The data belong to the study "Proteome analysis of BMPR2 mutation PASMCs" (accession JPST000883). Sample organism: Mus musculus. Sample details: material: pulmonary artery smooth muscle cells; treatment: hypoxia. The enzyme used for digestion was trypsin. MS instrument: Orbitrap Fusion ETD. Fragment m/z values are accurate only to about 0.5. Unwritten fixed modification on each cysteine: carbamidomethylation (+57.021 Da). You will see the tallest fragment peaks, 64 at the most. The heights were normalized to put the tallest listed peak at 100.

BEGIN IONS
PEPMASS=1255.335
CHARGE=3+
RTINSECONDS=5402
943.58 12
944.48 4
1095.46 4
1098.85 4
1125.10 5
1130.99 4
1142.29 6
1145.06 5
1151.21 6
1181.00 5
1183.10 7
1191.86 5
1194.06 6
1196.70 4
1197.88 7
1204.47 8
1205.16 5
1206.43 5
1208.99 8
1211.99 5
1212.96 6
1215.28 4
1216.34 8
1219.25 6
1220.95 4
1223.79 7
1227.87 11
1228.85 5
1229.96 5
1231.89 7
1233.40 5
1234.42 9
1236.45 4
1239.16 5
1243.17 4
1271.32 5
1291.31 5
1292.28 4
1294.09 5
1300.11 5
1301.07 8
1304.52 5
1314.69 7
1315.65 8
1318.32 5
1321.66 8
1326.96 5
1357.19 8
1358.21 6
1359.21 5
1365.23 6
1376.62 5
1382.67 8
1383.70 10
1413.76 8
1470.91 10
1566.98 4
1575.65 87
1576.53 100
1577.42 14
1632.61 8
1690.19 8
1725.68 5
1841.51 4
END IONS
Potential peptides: not identified
Neutral mass: 3762.983 Da